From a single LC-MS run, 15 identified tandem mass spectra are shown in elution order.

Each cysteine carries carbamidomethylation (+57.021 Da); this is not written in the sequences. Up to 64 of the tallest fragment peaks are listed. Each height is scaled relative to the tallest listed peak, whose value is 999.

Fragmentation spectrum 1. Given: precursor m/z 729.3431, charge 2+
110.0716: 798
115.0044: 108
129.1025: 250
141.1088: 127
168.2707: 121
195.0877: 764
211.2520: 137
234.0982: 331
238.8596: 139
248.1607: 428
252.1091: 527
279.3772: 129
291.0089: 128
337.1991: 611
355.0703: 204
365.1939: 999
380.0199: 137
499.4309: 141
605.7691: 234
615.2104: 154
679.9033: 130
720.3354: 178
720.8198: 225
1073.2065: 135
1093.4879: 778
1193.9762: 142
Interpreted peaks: 248.16: y2; 1093.49: y10; 195.09: b2; 252.11: b3; 365.19: b4; 605.77: b12^2+; 129.10: y1-H2O; 234.10: b3-H2O; 337.20: a4; 720.34: p-H2O^2+; 110.07: immonium H
Ranked matches:
1. HGGLPCSGSNKDTK (fairly confident)
Molecular formula: C58H96N20O22S
Share of listed intensity explained: 73%
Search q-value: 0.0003

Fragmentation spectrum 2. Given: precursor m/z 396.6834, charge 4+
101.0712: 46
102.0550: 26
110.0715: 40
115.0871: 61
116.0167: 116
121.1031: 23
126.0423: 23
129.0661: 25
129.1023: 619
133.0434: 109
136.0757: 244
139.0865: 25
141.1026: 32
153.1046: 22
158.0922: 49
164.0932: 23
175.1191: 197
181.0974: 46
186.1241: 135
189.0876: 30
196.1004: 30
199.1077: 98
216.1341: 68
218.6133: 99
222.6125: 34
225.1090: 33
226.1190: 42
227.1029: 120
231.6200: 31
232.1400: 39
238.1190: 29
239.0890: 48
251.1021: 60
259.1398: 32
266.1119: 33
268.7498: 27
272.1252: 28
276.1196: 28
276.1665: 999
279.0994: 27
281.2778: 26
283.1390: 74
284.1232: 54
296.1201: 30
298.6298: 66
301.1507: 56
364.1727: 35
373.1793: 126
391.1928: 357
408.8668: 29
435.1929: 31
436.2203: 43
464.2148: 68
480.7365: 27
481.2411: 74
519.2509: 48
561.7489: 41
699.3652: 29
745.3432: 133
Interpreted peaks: 175.12: y1; 276.17: y2; 391.19: y3; 196.10: y3^2+; 231.62: y4^2+; 519.25: y5; 745.34: y7; 373.18: y7^2+; 480.74: y9^2+; 186.12: b2; 301.15: b3; 464.21: b4; 561.75: b10^2+; 158.09: y1-NH3; 259.14: y2-NH3; 222.61: y4-H2O^2+; 364.17: y7-H2O^2+; 283.14: b3-H2O; 284.12: b3-NH3; 436.22: a4; 101.07: internal-GA-CO; 129.07: internal-GA; 199.11: internal-PE-CO; 216.13: internal-SK; 227.10: internal-PE; 251.10: internal-DY-CO; 279.10: internal-DY; 102.06: immonium E; 133.04: immonium C(cam); 136.08: immonium Y
Ranked matches:
1. GKDYCSKPEGADTR (confident)
Molecular formula: C64H102N20O25S
Share of listed intensity explained: 66%
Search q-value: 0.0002

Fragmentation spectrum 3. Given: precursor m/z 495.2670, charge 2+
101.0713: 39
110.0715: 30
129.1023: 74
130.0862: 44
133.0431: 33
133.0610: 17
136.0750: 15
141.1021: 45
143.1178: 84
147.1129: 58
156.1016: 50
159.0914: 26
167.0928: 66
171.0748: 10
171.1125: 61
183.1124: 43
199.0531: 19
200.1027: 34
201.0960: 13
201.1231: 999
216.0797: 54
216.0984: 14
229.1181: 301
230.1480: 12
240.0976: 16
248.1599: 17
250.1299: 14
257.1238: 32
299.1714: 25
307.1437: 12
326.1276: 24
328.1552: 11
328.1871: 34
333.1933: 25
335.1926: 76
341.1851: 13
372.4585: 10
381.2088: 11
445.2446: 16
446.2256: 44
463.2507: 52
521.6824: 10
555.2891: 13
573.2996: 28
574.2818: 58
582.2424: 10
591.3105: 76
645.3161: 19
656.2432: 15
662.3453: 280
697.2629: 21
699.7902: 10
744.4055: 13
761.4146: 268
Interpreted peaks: 147.11: y1; 248.16: y2; 335.19: y3; 463.25: y4; 591.31: y5; 662.35: y6; 761.41: y7; 381.21: y7^2+; 229.12: b2; 328.19: b3; 129.10: y1-H2O; 130.09: y1-NH3; 230.15: y2-H2O; 445.24: y4-H2O; 446.23: y4-NH3; 573.30: y5-H2O; 574.28: y5-NH3; 645.32: y6-NH3; 201.12: a2; 143.12: internal-VA-CO; 171.11: internal-VA; 200.10: internal-AQ; 216.10: internal-QS; 257.12: internal-QQ; 299.17: internal-VAQ; 101.07: immonium Q
Ranked matches:
1. DIVAQQSTK (confident)
Molecular formula: C41H72N12O16
Share of listed intensity explained: 81%
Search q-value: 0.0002

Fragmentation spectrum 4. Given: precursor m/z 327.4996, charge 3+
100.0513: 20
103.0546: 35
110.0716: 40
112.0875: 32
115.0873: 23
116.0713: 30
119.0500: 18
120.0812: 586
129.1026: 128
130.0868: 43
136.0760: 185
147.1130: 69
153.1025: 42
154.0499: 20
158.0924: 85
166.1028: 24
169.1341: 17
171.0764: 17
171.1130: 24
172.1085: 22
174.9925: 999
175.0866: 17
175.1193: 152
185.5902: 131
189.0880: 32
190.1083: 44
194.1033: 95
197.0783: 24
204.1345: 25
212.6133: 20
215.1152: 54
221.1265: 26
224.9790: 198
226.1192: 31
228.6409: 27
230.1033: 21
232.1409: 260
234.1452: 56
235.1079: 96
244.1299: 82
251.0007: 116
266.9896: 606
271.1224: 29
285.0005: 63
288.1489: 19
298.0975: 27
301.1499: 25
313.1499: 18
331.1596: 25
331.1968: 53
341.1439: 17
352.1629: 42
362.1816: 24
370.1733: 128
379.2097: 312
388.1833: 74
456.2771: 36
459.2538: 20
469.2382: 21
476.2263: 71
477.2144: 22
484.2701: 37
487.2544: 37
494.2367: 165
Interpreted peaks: 175.12: y1; 232.14: y2; 379.21: y3; 190.11: y3^2+; 494.24: y4; 244.13: b2; 301.15: b3; 388.18: b4; 487.25: b5; 158.09: y1-NH3; 215.12: y2-NH3; 362.18: y3-NH3; 476.23: y4-H2O; 477.21: y4-NH3; 288.15: y5-H2O^2+; 226.12: b2-H2O; 370.17: b4-H2O; 185.59: b4-H2O^2+; 469.24: b5-H2O; 459.25: a5; 112.09: immonium R-NH3; 120.08: immonium F
Ranked matches:
1. KDGSVDFGR (fairly confident)
Molecular formula: C41H65N13O15
Share of listed intensity explained: 41%
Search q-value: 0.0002

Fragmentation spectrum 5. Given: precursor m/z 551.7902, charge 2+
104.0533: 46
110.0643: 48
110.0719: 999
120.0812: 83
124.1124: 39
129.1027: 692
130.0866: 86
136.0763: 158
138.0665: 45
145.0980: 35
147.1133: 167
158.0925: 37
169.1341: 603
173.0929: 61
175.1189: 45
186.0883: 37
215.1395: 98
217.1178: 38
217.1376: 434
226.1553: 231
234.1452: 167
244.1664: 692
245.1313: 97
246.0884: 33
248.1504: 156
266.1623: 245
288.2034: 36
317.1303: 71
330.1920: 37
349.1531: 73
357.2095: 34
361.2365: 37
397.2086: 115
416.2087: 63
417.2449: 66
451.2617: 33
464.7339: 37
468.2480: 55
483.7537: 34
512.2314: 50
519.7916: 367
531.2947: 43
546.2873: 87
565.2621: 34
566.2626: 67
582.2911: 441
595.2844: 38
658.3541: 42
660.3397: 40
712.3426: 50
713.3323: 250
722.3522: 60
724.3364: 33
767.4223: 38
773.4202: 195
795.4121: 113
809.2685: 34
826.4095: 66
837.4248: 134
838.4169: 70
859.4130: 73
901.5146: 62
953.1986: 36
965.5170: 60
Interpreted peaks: 147.11: y1; 244.17: y2; 724.34: y6; 837.42: y7; 965.52: y8; 266.16: b2; 712.34: b6; 859.41: b7; 129.10: y1-H2O; 130.09: y1-NH3; 226.16: y2-H2O; 531.29: y5-CH4SO; 660.34: y6-CH4SO; 773.42: y7-CH4SO; 901.51: y8-CH4SO; 248.15: b2-H2O; 361.24: b3-H2O; 795.41: b7-CH4SO; 519.79: p-CH4SO^2+; 104.05: immonium M; 110.07: immonium H; 120.08: immonium F
Ranked matches:
1. HKLEM[Oxidation]GFPK (confident)
Molecular formula: C50H79N13O13S
Share of listed intensity explained: 54%
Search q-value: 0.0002

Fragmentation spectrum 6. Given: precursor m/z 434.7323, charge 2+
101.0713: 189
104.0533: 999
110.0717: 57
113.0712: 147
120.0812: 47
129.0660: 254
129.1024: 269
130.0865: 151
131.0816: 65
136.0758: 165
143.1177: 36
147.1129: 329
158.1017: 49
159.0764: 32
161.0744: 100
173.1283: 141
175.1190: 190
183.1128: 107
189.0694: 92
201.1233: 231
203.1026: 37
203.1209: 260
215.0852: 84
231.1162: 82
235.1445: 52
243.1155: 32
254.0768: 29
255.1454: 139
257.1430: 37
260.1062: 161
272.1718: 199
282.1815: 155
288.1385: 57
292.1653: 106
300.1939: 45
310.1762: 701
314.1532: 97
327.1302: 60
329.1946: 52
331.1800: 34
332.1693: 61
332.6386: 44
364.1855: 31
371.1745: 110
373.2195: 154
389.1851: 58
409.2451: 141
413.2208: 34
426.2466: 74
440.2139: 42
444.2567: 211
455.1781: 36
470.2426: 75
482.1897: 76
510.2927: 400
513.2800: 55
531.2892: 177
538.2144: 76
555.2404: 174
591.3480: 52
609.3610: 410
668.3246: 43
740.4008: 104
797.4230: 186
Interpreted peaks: 147.11: y1; 310.18: y2; 409.25: y3; 510.29: y4; 609.36: y5; 740.40: y6; 797.42: y7; 129.07: b2; 260.11: b3; 129.10: y1-H2O; 130.09: y1-NH3; 292.17: y2-H2O; 591.35: y5-H2O; 101.07: a2; 161.07: internal-GM-CO; 173.13: internal-VT-CO; 183.11: internal-VT-H2O; 189.07: internal-GM; 201.12: internal-VT; 203.12: internal-MV-CO; 231.12: internal-MV; 282.18: internal-VTV-H2O; 288.14: internal-GMV; 300.19: internal-VTV; 364.19: internal-TVY; 389.19: internal-GMVT; 104.05: immonium M; 136.08: immonium Y
Ranked matches:
1. AGMVTVYK (confident)
Molecular formula: C39H65N9O11S
Share of listed intensity explained: 67%
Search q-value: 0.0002

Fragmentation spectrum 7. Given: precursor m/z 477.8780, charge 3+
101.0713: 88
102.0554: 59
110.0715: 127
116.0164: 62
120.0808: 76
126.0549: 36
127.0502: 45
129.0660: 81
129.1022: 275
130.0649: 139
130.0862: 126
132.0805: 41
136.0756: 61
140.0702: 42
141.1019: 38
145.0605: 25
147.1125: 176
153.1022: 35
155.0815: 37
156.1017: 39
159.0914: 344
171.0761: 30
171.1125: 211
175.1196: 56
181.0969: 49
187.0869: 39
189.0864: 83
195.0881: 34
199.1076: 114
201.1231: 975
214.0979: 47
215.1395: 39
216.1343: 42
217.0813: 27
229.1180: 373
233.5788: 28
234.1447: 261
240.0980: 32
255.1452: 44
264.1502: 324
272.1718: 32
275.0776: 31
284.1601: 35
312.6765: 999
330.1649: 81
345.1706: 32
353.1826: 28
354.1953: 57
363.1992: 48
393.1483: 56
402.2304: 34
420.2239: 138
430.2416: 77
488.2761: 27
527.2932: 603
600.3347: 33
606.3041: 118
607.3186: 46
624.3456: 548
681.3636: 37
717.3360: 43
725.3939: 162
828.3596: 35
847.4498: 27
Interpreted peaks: 147.11: y1; 234.14: y2; 420.22: y3; 606.30: y4; 129.10: y1-H2O; 130.09: y1-NH3; 216.13: y2-H2O; 717.34: y5-NH3; 393.15: b4-NH3; 101.07: immonium Q; 110.07: immonium H; 159.09: immonium W
Ranked matches:
1. NGHTCQQWWSK (fairly confident)
Molecular formula: C62H86N20O18S
Share of listed intensity explained: 22%
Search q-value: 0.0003

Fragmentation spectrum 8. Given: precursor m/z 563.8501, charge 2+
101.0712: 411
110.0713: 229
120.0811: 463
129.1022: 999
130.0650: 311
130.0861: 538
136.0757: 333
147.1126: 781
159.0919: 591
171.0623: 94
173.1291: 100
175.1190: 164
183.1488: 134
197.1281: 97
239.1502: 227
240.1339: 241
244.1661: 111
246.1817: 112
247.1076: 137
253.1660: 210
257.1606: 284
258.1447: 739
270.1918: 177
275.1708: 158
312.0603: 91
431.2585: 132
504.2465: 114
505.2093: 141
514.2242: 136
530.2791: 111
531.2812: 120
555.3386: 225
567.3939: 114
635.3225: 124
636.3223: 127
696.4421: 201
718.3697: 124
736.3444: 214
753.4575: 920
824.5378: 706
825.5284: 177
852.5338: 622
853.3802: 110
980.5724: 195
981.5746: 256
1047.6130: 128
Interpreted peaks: 147.11: y1; 275.17: y2; 431.26: y4; 270.19: b2; 567.39: b5; 696.44: b6; 753.46: b7; 852.53: b8; 980.57: b9; 129.10: y1-H2O; 130.09: y1-NH3; 257.16: y2-H2O; 258.14: y2-NH3; 253.17: b2-NH3; 824.54: a8; 555.34: p-NH3^2+; 101.07: immonium Q
Ranked matches:
1. LRVVVEGVQK (confident)
Molecular formula: C50H91N15O14
Share of listed intensity explained: 58%
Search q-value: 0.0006

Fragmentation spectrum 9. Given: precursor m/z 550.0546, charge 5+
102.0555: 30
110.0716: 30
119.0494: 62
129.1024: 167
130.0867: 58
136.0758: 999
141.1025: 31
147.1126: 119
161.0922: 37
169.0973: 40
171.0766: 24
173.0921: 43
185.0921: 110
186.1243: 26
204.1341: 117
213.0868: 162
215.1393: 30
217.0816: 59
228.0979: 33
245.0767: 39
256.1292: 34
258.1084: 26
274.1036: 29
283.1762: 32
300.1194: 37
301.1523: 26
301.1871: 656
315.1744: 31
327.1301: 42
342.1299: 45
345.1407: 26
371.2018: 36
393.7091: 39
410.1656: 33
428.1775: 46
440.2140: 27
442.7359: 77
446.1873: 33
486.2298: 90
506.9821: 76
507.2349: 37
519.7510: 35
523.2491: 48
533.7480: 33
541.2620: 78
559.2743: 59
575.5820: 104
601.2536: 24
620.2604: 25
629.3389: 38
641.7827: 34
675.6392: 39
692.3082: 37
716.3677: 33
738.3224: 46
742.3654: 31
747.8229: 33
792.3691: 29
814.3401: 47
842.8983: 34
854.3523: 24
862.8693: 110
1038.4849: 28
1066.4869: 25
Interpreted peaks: 147.11: y1; 204.13: y2; 301.19: y3; 393.71: y7^2+; 301.15: y8^3+; 1038.48: y9; 519.75: y9^2+; 675.64: y18^3+; 446.19: b5; 559.27: b6; 129.10: y1-H2O; 130.09: y1-NH3; 186.12: y2-H2O; 283.18: y3-H2O; 171.08: b2-H2O; 300.12: b3-H2O; 428.18: b5-H2O; 541.26: b6-H2O; 161.09: a2; 185.09: internal-PD-CO; 213.09: internal-PD; 217.08: internal-SE; 245.08: internal-DE; 258.11: internal-EGA; 274.10: internal-SEG; 342.13: internal-PDE; 345.14: internal-SEGA; 371.20: internal-DRV; 486.23: internal-DDRV; 102.06: immonium E; 110.07: immonium H; 136.08: immonium Y
Ranked matches:
1. TSEGALYPDETTDAEKHDDRVDPGK (fairly confident)
Molecular formula: C114H176N32O47
Share of listed intensity explained: 71%
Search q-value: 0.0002

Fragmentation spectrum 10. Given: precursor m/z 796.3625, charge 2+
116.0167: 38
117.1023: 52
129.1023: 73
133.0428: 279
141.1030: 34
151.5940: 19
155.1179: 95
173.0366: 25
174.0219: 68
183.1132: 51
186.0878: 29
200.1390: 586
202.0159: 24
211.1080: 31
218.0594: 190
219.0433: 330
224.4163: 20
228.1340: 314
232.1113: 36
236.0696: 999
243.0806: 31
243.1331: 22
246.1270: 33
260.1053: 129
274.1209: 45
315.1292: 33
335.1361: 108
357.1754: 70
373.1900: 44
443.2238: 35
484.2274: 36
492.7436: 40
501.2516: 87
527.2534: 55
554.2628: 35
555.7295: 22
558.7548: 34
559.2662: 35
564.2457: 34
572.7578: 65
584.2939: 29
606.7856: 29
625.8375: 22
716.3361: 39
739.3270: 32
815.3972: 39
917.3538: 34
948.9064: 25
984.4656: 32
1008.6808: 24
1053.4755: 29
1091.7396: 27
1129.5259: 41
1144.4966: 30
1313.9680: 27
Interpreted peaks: 236.07: y2; 335.14: y3; 228.13: b2; 357.18: b3; 984.47: b9; 492.74: b9^2+; 1144.50: b10; 572.76: b10^2+; 218.06: y2-H2O; 211.11: b2-NH3; 484.23: b9-NH3^2+; 564.25: b10-NH3^2+; 200.14: a2; 186.09: internal-GQ; 232.11: internal-VC-CO; 243.13: internal-IE; 246.13: internal-CL-CO; 260.11: internal-VC; 274.12: internal-CL; 315.13: internal-EGQ; 373.19: internal-CLV; 443.22: internal-EGQK; 133.04: immonium C(cam)
Ranked matches:
1. NIEGQKENACLVCG (fairly confident)
Molecular formula: C63H106N20O24S2
Share of listed intensity explained: 68%
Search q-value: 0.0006

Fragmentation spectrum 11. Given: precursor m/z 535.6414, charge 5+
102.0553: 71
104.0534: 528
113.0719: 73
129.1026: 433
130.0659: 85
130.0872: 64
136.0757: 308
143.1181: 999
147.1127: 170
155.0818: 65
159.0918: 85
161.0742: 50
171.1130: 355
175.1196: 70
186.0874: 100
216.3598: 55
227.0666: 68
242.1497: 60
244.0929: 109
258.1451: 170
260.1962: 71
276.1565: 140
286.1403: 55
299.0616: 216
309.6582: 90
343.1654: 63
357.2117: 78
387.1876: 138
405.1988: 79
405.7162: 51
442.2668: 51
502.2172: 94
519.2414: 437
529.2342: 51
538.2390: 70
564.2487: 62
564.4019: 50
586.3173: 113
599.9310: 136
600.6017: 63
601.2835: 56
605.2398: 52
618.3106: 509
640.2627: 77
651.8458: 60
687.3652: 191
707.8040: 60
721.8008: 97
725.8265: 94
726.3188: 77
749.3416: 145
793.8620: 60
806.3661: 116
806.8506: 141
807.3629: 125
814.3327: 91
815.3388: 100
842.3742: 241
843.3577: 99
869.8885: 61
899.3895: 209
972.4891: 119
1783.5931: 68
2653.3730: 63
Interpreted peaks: 147.11: y1; 276.16: y2; 405.20: y3; 519.24: y4; 618.31: y5; 309.66: y5^2+; 749.34: y6; 806.37: y7; 171.11: b2; 242.15: b3; 806.85: b14^2+; 538.24: b14^3+; 842.37: b15^2+; 899.39: b16^2+; 599.93: b16^3+; 843.36: b23^3+; 129.10: y1-H2O; 130.09: y1-NH3; 258.15: y2-H2O; 130.07: y2-NH3^2+; 387.19: y3-H2O; 502.22: y4-NH3; 601.28: y5-NH3; 725.83: y13-H2O^2+; 726.32: y13-NH3^2+; 143.12: a2; 186.09: internal-AN; 244.09: internal-NE; 102.06: immonium E; 104.05: immonium M; 136.08: immonium Y; 159.09: immonium W
Ranked matches:
1. GLATEGKDHCHGWYANAGMVNEEK (confident)
Molecular formula: C113H168N34O38S2
Share of listed intensity explained: 72%
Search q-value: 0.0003

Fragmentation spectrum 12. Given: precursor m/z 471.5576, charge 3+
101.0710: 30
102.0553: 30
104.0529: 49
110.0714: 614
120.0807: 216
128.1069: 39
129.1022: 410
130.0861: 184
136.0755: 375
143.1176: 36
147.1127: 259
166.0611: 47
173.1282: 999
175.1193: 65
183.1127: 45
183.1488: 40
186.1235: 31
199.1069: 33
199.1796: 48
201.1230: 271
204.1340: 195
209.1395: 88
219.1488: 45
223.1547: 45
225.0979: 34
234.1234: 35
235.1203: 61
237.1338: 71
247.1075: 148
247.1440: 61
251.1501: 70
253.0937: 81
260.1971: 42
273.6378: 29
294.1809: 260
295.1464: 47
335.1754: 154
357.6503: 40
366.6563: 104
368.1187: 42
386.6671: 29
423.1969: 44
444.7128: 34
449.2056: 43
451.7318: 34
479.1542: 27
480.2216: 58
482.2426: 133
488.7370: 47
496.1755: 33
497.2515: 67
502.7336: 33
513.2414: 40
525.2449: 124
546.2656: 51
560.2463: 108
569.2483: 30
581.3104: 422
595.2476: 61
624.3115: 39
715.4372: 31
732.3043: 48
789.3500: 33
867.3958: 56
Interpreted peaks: 147.11: y1; 294.18: y2; 546.27: y4; 273.64: y4^2+; 789.35: y6; 444.71: y7^2+; 513.24: y8^2+; 525.24: b4; 624.31: b5; 867.40: b7; 502.73: b8^2+; 560.25: b9^2+; 129.10: y1-H2O; 130.09: y1-NH3; 386.67: y6-NH3^2+; 247.11: a2; 497.25: a4; 368.12: internal-DHD; 480.22: internal-HVQD; 496.18: internal-QDHD; 101.07: immonium Q; 110.07: immonium H; 120.08: immonium F; 136.08: immonium Y
Ranked matches:
1. [Gln->pyro-Glu]-QYLHVQDHDFK (confident)
Molecular formula: C65H89N17O19
Share of listed intensity explained: 46%
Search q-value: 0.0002

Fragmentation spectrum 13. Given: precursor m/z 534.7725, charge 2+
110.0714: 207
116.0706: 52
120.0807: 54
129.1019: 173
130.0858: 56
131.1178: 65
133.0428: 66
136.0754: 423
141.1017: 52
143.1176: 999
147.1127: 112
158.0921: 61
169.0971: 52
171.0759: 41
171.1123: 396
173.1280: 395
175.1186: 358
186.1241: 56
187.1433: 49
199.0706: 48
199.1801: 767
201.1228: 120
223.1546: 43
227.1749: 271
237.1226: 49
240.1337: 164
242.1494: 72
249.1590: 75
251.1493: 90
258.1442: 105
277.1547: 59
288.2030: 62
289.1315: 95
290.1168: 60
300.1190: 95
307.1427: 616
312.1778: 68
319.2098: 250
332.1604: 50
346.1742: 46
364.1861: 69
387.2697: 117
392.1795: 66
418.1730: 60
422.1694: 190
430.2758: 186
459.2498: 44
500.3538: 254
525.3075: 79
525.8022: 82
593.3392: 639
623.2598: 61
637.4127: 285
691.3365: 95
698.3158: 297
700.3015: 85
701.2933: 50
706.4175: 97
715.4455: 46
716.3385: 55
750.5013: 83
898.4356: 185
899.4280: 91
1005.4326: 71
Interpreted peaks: 147.11: y1; 307.14: y2; 422.17: y3; 698.32: y5; 898.44: y7; 171.11: b2; 258.14: b3; 129.10: y1-H2O; 130.09: y1-NH3; 289.13: y2-H2O; 290.12: y2-NH3; 240.13: b3-H2O; 143.12: a2; 346.17: internal-SLY-H2O; 364.19: internal-SLY; 392.18: internal-YLD; 133.04: immonium C(cam); 136.08: immonium Y
Ranked matches:
1. AVSLYLDCK (confident)
Molecular formula: C47H77N11O15S
Share of listed intensity explained: 41%
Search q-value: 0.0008

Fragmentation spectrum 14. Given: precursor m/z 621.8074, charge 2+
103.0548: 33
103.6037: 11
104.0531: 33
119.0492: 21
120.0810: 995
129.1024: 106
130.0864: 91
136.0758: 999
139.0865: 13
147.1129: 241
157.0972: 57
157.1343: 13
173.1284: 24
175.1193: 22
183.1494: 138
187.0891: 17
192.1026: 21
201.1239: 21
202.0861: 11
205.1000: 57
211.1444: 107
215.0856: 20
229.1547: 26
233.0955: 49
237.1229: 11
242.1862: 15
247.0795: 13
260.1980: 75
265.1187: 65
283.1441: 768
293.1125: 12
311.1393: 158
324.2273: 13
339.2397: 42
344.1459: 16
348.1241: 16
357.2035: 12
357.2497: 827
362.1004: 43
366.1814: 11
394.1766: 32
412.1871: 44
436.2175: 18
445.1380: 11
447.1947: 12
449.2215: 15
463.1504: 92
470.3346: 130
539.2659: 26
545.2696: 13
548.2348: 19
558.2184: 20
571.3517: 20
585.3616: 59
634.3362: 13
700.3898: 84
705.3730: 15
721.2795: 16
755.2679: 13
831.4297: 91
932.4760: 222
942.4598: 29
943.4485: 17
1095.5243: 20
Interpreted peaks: 147.11: y1; 260.20: y2; 357.25: y3; 470.33: y4; 585.36: y5; 700.39: y6; 831.43: y7; 932.48: y8; 311.14: b2; 412.19: b3; 129.10: y1-H2O; 130.09: y1-NH3; 242.19: y2-H2O; 339.24: y3-H2O; 539.27: y9-H2O^2+; 394.18: b3-H2O; 755.27: b6-H2O; 283.14: a2; 183.15: internal-IP-CO; 205.10: internal-TM-CO; 211.14: internal-IP; 215.09: internal-TM-H2O; 233.10: internal-TM; 237.12: internal-YT-CO; 265.12: internal-YT; 324.23: internal-IPL; 344.15: internal-DDI; 348.12: internal-TMD; 362.10: internal-MDD; 463.15: internal-TMDD; 104.05: immonium M; 120.08: immonium F; 136.08: immonium Y
Ranked matches:
1. FYTMDDIPLK (confident)
Molecular formula: C58H87N11O17S
Share of listed intensity explained: 91%
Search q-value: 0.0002

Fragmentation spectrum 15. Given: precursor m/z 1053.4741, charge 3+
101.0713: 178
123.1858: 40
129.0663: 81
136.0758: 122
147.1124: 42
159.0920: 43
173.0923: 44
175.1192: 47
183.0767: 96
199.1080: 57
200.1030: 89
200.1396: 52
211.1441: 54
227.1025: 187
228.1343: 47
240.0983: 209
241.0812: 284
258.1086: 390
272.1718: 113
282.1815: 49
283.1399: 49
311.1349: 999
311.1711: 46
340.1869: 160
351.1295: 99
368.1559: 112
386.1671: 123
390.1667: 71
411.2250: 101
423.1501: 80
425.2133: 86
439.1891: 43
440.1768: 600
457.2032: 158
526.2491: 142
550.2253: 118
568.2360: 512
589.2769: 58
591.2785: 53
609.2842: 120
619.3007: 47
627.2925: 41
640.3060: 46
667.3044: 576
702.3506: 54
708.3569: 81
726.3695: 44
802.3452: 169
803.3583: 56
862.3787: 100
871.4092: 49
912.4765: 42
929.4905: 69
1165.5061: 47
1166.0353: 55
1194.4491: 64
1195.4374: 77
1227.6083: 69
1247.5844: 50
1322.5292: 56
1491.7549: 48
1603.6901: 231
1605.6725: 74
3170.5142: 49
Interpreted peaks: 175.12: y1; 425.21: y3; 619.30: y5; 862.38: y7; 1194.45: y10; 1322.53: y11; 1603.69: y14; 802.35: y14^2+; 183.08: b2; 311.13: b3; 440.18: b4; 568.24: b5; 667.30: b6; 423.15: b4-NH3; 550.23: b5-H2O; 283.14: a3; 199.11: internal-PE-CO; 200.10: internal-AQ; 200.14: internal-QV-CO; 211.14: internal-PL; 227.10: internal-PE; 228.13: internal-QV; 240.10: internal-QE-H2O; 258.11: internal-QE; 282.18: internal-PLA; 340.19: internal-PEL; 368.16: internal-QEQ-H2O; 386.17: internal-QEQ; 390.17: internal-YPE; 411.23: internal-PELA; 457.20: internal-AQEQ; 526.25: internal-PELAD; 627.29: internal-PLAQGC; 101.07: immonium Q; 136.08: immonium Y
Ranked matches:
1. [Gln->pyro-Glu]-QAQEQVYPELADTVPLAQGCDENGHSYR (fairly confident)
Molecular formula: C134H200N38O49S
Share of listed intensity explained: 76%
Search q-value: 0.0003

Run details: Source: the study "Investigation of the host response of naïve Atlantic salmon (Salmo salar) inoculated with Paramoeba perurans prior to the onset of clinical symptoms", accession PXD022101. organism=Salmo salar. The sample: material: blood serum. The digestion used trypsin. Note that the data were acquired on Q Exactive with HCD fragmentation.